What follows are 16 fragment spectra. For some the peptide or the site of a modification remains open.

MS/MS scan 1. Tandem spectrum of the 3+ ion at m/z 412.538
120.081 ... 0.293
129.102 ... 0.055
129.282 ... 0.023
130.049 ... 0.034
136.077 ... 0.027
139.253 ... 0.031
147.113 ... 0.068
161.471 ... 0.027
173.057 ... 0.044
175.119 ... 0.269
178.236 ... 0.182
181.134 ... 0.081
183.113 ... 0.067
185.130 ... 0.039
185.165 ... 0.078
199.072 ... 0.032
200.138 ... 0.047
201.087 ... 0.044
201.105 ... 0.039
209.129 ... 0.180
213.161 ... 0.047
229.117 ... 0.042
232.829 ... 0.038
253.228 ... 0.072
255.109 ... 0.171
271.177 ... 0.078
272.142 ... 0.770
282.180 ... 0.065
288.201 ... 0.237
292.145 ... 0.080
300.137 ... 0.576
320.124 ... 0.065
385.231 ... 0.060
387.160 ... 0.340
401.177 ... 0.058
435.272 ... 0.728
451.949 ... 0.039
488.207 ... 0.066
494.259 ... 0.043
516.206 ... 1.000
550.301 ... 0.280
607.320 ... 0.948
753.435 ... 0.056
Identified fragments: y1+ +R 175.119 | y2+ +I 288.201 | y3+ +F 435.272 | y4+ +D 550.301 | y5+ +G 607.320 | b3+ +DRN[Deamidated] 387.160 | b4+ +E 516.206 | b7++ +LGD 401.177 | y2-NH3+ 271.177 | b2-NH3+ 255.109 | a4+ 488.207 | int. GD 173.057 | int. GDF 320.124 | imm(F) 120.081
Peptide call: DRN[Deamidated]ELGDFIR
How sure: confident, 99%
Monoisotopic mass: 1234.5942 Da
Intensity explained: 61%
Observed mass: 1234.592 Da
Residues whose order the peaks leave open: D1-N3

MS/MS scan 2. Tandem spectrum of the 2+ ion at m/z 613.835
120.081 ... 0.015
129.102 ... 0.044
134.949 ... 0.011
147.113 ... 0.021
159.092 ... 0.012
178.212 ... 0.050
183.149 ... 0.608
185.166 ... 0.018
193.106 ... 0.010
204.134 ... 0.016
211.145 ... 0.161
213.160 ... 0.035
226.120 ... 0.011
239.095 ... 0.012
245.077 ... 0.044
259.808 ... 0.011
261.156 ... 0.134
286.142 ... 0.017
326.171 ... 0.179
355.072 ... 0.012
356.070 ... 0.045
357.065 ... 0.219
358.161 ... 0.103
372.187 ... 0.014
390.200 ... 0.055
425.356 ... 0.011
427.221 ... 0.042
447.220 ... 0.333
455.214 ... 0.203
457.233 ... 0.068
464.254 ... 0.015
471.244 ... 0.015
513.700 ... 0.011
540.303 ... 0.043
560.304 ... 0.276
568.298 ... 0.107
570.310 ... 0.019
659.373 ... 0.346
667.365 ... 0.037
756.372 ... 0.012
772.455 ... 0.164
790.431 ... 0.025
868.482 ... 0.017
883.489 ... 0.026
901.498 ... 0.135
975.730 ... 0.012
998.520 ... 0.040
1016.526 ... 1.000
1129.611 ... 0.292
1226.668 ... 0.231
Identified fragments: y1+ +K 147.113 | y2+ +G 204.134 | y3+ +G 261.156 | y4+ +E 390.200 | y5+ +G 447.220 | y6+ +L 560.304 | y7+ +V 659.373 | y8+ +I 772.455 | y9+ +E 901.498 | y10+ +D 1016.526 | y11+ +I 1129.611 | b2+ +PI 211.145 | b3+ +D 326.171 | b4+ +E 455.214 | b5+ +I 568.298 | b6+ +V 667.365 | y1-H2O+ 129.102 | y4-H2O+ 372.187 | y9-H2O+ 883.489 | y10-H2O+ 998.520 | a2+ 183.149 | a4+ 427.221 | a5+ 540.303 | precursor+ 1226.668 | int. IV-CO 185.166 | int. IV 213.160 | int. DE 245.077 | int. IDE 358.161 | int. DEIV 457.233 | int. IDEI 471.244
Peptide call: PIDEIVLGEGGK
How sure: confident, 99%
Monoisotopic mass: 1225.6554 Da
Intensity explained: 90%
Observed mass: 1225.655 Da
Residues whose order the peaks leave open: none

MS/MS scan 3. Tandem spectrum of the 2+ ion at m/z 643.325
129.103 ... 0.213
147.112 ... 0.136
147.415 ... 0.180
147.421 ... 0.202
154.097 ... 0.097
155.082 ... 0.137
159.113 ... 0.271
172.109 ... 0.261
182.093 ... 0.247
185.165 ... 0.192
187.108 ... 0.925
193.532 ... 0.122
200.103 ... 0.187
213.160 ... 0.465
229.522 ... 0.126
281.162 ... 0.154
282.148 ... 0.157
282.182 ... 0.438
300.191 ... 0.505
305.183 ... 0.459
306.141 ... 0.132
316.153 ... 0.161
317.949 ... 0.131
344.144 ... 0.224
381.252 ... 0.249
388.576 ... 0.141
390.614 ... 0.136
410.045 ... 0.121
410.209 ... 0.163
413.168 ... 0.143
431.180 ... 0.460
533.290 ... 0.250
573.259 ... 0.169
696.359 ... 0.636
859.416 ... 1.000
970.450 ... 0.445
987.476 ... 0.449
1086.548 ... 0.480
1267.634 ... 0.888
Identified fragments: y1+ +K 147.112 | y3+ +GT 305.183 | y5+ +LN[Deamidated] 533.290 | y6+ +Y 696.359 | y7+ +Y 859.416 | y8+ +Q 987.476 | y9+ +V 1086.548 | b2+ +QA 200.103 | y1-H2O+ 129.103 | y8-NH3+ 970.450 | b2-H2O+ 182.093 | b3-H2O+ 281.162 | b3-NH3+ 282.148 | b4-NH3+ 410.209 | b5-NH3+ 573.259 | a2+ 172.109
Peptide call: QAVQYYLN[Deamidated]GTK
How sure: confident, 98%
Monoisotopic mass: 1284.6350 Da
Intensity explained: 46%
Observed mass: 1284.635 Da
Residues whose order the peaks leave open: Q1-A2, L7-N8, G9-T10

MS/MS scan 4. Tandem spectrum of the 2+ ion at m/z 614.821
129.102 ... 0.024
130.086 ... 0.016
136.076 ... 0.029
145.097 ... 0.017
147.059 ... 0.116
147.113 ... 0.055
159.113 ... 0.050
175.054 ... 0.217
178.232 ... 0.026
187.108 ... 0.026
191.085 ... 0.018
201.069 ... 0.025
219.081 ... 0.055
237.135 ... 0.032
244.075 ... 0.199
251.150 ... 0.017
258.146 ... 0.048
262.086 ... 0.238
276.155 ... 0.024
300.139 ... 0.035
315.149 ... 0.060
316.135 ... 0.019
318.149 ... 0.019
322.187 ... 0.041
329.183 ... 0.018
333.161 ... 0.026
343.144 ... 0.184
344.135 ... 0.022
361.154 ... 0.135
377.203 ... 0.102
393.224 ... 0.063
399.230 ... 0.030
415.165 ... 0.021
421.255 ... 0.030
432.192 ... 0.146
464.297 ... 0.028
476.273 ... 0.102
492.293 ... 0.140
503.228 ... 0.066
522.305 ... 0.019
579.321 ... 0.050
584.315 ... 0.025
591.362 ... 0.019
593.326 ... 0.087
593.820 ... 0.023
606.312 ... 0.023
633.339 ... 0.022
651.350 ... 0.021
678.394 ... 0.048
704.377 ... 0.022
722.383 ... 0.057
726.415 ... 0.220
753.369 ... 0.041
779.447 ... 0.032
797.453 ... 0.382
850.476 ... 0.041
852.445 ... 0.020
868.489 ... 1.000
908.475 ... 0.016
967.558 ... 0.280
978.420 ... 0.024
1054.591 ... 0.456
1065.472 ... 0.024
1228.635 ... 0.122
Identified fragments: y1+ +K 147.113 | y2+ +E 276.155 | y3+ +T 377.203 | y4+ +V 476.273 | y6+ +LH 726.415 | y7+ +A 797.453 | y7++ 399.230 | y8+ +A 868.489 | y9+ +V 967.558 | y10+ +S 1054.591 | b1+ +[Carbamyl]-M 175.054 | b2+ +S 262.086 | b3+ +V 361.154 | b4+ +A 432.192 | b5+ +A 503.228 | b7+ +LH 753.369 | b8+ +V 852.445 | y1-H2O+ 129.102 | y1-NH3+ 130.086 | y2-H2O+ 258.146 | y7-H2O+ 779.447 | y8-H2O+ 850.476 | b2-H2O+ 244.075 | b3-H2O+ 343.144 | a1+ 147.059 | a3+ 333.161 | precursor-NH3++ 606.312 | precursor+ 1228.635 | int. SV-CO 159.113 | int. SV 187.108 | int. HV 237.135 | int. LH 251.150 | int. ALH 322.187 | int. SVAA 329.183 | int. AALH 393.224 | int. ALHV 421.255
Peptide call: [Carbamyl]-MSVAALHVTEK
How sure: probable, 90%
Monoisotopic mass: 1227.6282 Da
Intensity explained: 83%
Observed mass: 1227.627 Da
Residues whose order the peaks leave open: L6-H7

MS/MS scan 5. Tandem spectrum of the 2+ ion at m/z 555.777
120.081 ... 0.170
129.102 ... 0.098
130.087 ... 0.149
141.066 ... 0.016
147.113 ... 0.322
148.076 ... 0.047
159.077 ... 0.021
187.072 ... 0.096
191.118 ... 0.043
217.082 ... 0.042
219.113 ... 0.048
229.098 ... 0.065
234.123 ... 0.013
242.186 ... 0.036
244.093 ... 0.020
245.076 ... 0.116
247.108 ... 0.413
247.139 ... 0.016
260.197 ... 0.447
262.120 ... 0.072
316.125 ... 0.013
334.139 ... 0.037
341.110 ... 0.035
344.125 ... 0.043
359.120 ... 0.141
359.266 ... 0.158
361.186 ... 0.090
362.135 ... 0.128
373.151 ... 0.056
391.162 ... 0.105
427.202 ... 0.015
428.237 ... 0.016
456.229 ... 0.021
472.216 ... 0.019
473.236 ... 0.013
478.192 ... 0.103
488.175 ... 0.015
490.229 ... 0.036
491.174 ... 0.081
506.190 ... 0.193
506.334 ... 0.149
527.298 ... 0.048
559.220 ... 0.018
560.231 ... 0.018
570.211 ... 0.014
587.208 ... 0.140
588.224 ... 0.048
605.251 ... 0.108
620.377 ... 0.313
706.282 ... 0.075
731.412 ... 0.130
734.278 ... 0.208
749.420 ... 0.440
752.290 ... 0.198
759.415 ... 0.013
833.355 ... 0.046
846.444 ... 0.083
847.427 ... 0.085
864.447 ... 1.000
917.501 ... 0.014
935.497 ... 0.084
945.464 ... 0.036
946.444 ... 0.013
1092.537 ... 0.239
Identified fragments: y1+ +K 147.113 | y2+ +L 260.197 | y3+ +V 359.266 | y4+ +F 506.334 | y5+ +N 620.377 | y6+ +E 749.420 | y7+ +D 864.447 | b2+ +[Formyl]-FA 247.108 | b3+ +D 362.135 | b4+ +E 491.174 | b6+ +NF 752.290 | y1-H2O+ 129.102 | y1-NH3+ 130.087 | y2-H2O+ 242.186 | y6-H2O+ 731.412 | y7-H2O+ 846.444 | y7-NH3+ 847.427 | b2-H2O+ 229.098 | b3-H2O+ 344.125 | b5-H2O+ 587.208 | b6-H2O+ 734.278 | b7-H2O+ 833.355 | a1+ 148.076 | a2+ 219.113 | a3+ 334.139 | int. AD-CO 159.077 | int. AD 187.072 | int. DE-CO 217.082 | int. NF-CO 234.123 | int. EN 244.093 | int. DE 245.076 | int. NF 262.120 | int. DEN-H2O 341.110 | int. DEN 359.120 | int. NFV 361.186 | int. ENF-H2O 373.151 | int. ENF 391.162 | int. ENFV 490.229 | int. DENF 506.190 | imm(F) 120.081
Peptide call: [Formyl]-FADENFVLK
How sure: likely, 75%
Observed mass: 1109.539 Da

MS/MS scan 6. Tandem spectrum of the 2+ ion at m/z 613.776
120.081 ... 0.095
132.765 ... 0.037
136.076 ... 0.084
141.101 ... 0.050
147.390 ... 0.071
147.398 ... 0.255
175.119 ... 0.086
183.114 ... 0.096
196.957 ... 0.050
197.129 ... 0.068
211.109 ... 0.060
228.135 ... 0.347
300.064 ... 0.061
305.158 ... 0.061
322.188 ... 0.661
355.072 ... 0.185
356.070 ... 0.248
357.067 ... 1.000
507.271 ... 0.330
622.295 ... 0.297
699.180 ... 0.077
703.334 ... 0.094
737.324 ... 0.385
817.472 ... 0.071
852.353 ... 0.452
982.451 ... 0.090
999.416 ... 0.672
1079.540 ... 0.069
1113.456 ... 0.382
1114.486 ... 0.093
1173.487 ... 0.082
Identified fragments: y1+ +R 175.119 | y2+ +F 322.188 | y4+ +AN 507.271 | y5+ +N[Deamidated] 622.295 | y6+ +D 737.324 | y7+ +D 852.353 | y8+ +F 999.416 | y9+ +N 1113.456 | b2+ +IN 228.135 | y2-NH3+ 305.158 | b2-NH3+ 211.109 | imm(F) 120.081
Peptide call: INFDDN[Deamidated]ANFR
How sure: possible, 60%
Alternatives: INFDDNAN[Deamidated]FR, possible, 40%
Same sequence; the site is what is uncertain.
Observed mass: 1225.537 Da

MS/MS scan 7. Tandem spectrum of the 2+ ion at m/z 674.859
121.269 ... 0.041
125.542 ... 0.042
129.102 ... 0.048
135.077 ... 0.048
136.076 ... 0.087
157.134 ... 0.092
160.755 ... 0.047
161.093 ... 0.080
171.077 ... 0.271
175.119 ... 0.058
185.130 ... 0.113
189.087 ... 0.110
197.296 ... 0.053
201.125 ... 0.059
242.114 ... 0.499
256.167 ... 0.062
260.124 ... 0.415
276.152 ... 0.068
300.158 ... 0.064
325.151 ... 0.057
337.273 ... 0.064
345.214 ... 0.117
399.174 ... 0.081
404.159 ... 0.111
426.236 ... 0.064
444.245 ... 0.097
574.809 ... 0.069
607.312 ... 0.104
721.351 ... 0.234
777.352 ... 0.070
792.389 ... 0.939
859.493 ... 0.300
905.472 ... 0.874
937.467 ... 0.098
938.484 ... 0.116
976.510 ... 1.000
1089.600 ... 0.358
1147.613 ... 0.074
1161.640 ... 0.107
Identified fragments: y2+ +EK 276.152 | y4+ +W[Dioxidation]L 607.312 | y5+ +N 721.351 | y6+ +A 792.389 | y7+ +I 905.472 | y8+ +A 976.510 | y9+ +L 1089.600 | b2+ +TS 189.087 | b3+ +A 260.124 | b5+ +LA 444.245 | y1-H2O+ 129.102 | b2-H2O+ 171.077 | b3-H2O+ 242.114 | b5-H2O+ 426.236 | a2+ 161.093 | int. AL-CO 157.134 | int. AL 185.130 | int. ALA 256.167 | int. ANW[Dioxidation] 404.159
Peptide call: TSALAIANW[Dioxidation]LEK
How sure: probable, 85%
Monoisotopic mass: 1347.7034 Da
Intensity explained: 77%
Observed mass: 1347.703 Da
Residues whose order the peaks leave open: T1-S2, W9-L10, E11-K12

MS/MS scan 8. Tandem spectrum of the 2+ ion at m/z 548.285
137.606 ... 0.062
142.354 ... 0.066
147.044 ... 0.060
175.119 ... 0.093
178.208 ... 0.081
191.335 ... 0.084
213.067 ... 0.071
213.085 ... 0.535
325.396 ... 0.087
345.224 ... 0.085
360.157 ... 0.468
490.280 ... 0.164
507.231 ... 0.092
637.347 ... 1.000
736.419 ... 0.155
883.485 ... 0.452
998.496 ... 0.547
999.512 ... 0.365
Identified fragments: y1+ +R 175.119 | y4+ +FAP 490.280 | y5+ +F 637.347 | y6+ +V 736.419 | y7+ +F 883.485 | b2+ +PD 213.085 | b3+ +F 360.157
Peptide call: PDFVFFAPR
How sure: confident, 99%
Monoisotopic mass: 1094.5549 Da
Intensity explained: 64%
Observed mass: 1094.555 Da
Residues whose order the peaks leave open: P1-D2, F6-P8

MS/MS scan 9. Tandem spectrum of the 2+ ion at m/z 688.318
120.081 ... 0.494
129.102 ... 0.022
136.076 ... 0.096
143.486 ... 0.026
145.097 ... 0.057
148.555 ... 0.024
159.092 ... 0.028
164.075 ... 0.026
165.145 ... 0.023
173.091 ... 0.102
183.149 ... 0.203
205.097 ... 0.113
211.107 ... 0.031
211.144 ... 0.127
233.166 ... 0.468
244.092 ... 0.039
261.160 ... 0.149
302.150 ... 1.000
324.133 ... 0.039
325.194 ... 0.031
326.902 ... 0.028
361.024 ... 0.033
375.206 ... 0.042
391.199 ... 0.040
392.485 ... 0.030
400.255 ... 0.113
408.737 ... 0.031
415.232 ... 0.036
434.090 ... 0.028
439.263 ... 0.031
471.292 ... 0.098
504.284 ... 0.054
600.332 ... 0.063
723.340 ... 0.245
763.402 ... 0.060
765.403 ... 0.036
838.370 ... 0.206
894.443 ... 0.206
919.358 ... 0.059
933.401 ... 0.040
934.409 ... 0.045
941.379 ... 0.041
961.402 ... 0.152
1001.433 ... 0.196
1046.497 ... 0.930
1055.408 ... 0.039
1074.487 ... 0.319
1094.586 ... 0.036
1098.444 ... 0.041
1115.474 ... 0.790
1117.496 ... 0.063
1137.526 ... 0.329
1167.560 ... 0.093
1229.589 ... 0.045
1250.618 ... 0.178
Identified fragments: y1+ +W 205.097 | y2+ +P 302.150 | y3+ +L 415.232 | y7+ 838.370 | y8+ +Y 1001.433 | y9+ +N 1115.474 | b2+ +FL 261.160 | b3+ +N 375.206 | b8+ 961.402 | b9+ +L 1074.487 | y9-NH3+ 1098.444 | a2+ 233.166 | a8+ 933.401 | a9+ 1046.497 | int. LP-CO 183.149 | int. LP 211.144 | int. LNY 391.199 | imm(F) 120.081 | imm(Y) 136.076 | imm(W) 159.092 | a8+ isotope 934.409
Peptide call: FLNYDGTQLPW with a sodium ion in place of a proton (+21.982 Da); the site is not settled
How sure: probable, 90%
Observed mass: 1374.621 Da

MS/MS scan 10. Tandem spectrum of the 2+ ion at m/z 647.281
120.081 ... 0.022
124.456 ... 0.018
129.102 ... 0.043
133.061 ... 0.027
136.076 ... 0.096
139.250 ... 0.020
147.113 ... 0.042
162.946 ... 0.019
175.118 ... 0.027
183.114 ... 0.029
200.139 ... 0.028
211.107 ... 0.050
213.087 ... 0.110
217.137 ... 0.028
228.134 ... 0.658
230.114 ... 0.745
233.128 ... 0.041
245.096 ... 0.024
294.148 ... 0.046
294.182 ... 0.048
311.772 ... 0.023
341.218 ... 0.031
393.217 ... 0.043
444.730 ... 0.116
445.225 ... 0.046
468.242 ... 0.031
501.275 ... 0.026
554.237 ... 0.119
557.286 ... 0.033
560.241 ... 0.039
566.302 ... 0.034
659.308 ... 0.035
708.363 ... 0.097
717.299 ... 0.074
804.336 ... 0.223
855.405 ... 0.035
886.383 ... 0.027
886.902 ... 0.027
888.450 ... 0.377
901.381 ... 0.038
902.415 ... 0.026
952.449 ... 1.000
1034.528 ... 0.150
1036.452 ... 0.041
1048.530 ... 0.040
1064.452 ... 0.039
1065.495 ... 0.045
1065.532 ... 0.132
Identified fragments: y1+ +N 133.061 | y2+ +P 230.114 | b4+ 554.237 | b5+ +Y 717.299 | b6+ +S 804.336 | b7+ +P 901.381 | b8+ +Y 1064.452 | y2-NH3+ 213.087 | y5-NH3+ 560.241 | a8+ 1036.452 | imm(Y) 136.076
Peptide call: TWEHYSPYPN
How sure: confident, 99%
Monoisotopic mass: 1292.5462 Da
Intensity explained: 31%
Observed mass: 1292.547 Da
Residues whose order the peaks leave open: T1-H4

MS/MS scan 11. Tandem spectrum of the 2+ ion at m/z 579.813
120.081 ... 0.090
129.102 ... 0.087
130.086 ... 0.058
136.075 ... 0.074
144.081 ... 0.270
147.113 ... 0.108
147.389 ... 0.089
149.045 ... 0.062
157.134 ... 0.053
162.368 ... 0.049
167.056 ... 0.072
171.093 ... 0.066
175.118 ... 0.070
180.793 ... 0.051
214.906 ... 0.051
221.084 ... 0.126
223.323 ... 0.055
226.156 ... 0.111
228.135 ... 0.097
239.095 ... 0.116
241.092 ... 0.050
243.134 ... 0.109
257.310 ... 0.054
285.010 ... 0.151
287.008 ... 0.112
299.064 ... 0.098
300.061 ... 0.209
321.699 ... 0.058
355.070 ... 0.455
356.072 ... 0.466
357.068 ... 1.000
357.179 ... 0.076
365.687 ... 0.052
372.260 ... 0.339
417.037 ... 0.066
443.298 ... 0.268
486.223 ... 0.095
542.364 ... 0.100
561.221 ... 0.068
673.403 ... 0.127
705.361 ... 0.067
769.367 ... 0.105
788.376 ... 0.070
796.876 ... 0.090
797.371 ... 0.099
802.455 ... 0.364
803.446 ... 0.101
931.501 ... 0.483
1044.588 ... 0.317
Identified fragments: y1+ +K 147.113 | y3+ +PK 372.260 | y4+ +A 443.298 | y5+ +V 542.364 | y6+ +M 673.403 | y7+ +E 802.455 | y8+ +E 931.501 | y9+ +L 1044.588 | b2+ +[Carbamyl]-AL 228.135 | b3+ +E 357.179 | b4+ +E 486.223 | y1-H2O+ 129.102 | y1-NH3+ 130.086 | b7-H2O+ 769.367
Peptide call: [Carbamyl]-ALEEMVAPKK
How sure: probable, 85%
Monoisotopic mass: 1157.6114 Da
Intensity explained: 35%
Observed mass: 1157.611 Da
Residues whose order the peaks leave open: P8-K9

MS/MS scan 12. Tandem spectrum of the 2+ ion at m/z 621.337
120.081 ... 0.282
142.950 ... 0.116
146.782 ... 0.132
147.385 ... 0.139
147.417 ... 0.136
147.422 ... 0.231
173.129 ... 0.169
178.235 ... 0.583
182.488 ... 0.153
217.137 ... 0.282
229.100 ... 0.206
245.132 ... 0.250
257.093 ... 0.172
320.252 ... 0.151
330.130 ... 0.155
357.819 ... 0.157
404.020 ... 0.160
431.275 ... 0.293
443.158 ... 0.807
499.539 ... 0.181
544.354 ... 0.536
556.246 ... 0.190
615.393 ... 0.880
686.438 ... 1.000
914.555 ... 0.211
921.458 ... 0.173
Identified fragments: y4+ 431.275 | y5+ +I 544.354 | y6+ +A 615.393 | y7+ +A 686.438 | y9+ +DL 914.555 | b2+ +C[Pyro-carbamidomethyl]I 257.093 | b4+ +AD 443.158 | b5+ +L 556.246 | b10-H2O+ 921.458 | a2+ 229.100
Peptide call: C[Pyro-carbamidomethyl]IADLAAIAGRK
How sure: likely, 75%
Observed mass: 1240.659 Da

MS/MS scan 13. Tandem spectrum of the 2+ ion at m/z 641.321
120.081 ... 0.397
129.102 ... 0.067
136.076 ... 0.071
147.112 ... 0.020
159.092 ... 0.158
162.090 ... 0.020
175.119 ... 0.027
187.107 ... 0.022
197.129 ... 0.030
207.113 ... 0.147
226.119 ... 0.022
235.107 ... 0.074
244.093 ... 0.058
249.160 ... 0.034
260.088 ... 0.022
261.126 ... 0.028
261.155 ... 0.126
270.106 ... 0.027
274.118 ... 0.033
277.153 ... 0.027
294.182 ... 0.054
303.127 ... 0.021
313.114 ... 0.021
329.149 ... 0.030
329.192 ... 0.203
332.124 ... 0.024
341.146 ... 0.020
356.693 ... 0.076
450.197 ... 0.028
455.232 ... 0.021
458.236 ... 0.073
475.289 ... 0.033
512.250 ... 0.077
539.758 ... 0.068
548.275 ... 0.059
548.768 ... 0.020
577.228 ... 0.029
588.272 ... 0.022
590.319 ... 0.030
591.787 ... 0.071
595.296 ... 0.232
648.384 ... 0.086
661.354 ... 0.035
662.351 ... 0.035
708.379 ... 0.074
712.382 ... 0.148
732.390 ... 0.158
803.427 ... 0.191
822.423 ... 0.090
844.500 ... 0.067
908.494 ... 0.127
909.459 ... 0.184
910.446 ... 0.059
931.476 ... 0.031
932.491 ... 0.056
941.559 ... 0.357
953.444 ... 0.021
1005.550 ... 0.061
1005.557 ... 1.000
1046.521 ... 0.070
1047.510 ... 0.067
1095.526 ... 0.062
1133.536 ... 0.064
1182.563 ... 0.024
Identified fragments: y1+ +R 175.119 | y3+ +PG 329.192 | y4+ +E 458.236 | y5+ +H 595.296 | y6+ +I 708.379 | y7+ +N 822.423 | y8+ +S 909.459 | y8++ 455.232 | y9+ +W 1095.526 | y9++ 548.275 | y10+ +S 1182.563 | y10++ 591.787 | b2+ +VS 187.107 | b8+ 953.444 | y9-NH3++ 539.758 | imm(W) 159.092
Peptide call: VSWSNIHEPGR
How sure: confident, 99%
Monoisotopic mass: 1280.6262 Da
Intensity explained: 24%
Observed mass: 1280.627 Da
Residues whose order the peaks leave open: P9-G10

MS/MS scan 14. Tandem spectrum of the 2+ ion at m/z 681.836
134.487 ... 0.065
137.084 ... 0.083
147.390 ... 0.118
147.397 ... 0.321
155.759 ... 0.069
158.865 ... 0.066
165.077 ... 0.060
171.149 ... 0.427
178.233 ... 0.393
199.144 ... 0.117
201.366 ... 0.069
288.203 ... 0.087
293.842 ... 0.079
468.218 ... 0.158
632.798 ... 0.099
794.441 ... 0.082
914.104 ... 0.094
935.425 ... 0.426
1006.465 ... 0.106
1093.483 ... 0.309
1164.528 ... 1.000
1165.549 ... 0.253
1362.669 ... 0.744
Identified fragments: y2+ +LR 288.203 | y7+ 935.425 | y7++ 468.218 | y8+ +A 1006.465 | y9+ +S 1093.483 | y10+ +A 1164.528 | b2+ +VV 199.144 | a2+ 171.149 | precursor+ 1362.669
Peptide call: VVASAH[Oxidation]DSYELR
How sure: unlikely, 35%
Observed mass: 1361.657 Da

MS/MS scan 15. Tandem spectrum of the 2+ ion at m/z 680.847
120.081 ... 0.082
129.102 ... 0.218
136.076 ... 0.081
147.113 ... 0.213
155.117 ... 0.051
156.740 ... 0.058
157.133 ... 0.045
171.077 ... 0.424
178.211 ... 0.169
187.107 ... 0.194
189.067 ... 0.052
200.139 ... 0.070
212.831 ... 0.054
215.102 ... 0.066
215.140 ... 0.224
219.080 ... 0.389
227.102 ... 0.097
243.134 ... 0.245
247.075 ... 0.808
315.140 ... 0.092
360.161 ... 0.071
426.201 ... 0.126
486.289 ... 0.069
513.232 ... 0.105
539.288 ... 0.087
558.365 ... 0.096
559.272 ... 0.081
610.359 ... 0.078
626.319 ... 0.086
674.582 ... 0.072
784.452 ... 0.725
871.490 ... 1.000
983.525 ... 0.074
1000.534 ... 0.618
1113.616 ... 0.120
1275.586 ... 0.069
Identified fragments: y1+ +K 147.113 | y8+ 871.490 | y9+ +E 1000.534 | y10+ +L 1113.616 | b2+ +MD 247.075 | b3+ +L 360.161 | y1-H2O+ 129.102 | a2+ 219.080 | int. LE-CO 215.140 | int. EP 227.102 | int. LE 243.134
Peptide call: MDLELLQGSEPK selected as M+1
How sure: likely, 75%
Observed mass: 1359.679 Da (M+1 peak)

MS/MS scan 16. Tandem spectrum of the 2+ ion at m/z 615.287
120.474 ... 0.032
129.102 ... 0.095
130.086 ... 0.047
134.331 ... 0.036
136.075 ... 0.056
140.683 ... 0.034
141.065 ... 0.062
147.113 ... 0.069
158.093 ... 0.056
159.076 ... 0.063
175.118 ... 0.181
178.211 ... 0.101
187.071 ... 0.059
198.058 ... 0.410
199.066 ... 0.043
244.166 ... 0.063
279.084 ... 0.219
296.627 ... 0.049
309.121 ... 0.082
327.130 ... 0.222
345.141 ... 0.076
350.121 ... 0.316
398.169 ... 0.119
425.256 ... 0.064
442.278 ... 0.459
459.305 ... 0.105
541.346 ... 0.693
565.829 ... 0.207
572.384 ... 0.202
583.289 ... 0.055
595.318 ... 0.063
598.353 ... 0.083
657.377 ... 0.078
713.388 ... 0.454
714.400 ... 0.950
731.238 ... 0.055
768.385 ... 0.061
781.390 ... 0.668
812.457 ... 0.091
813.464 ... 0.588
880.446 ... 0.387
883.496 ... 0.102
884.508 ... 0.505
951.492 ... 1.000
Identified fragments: y1+ +R 175.118 | y5+ 595.318 | y7+ +GE 781.390 | y8+ +V 880.446 | y9+ +A 951.492 | b2+ +M[Oxidation]M 279.084 | b3+ +A 350.121 | y1-NH3+ 158.093 | precursor-CH4SO++ 583.289
Peptide call: M[Oxidation]MAVGEVSSFR
How sure: possible, 50%
Alternatives: MM[Oxidation]AVGEVSSFR, possible, 50%
Same sequence; the site is what is uncertain.
Observed mass: 1228.559 Da

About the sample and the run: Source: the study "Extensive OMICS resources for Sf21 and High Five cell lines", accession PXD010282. Species listed for the study: Spodoptera frugiperda and Trichoplusia ni. Peptides were produced with trypsin as the protease. Fragments with a clear isotope pattern were recalculated as singly charged ions.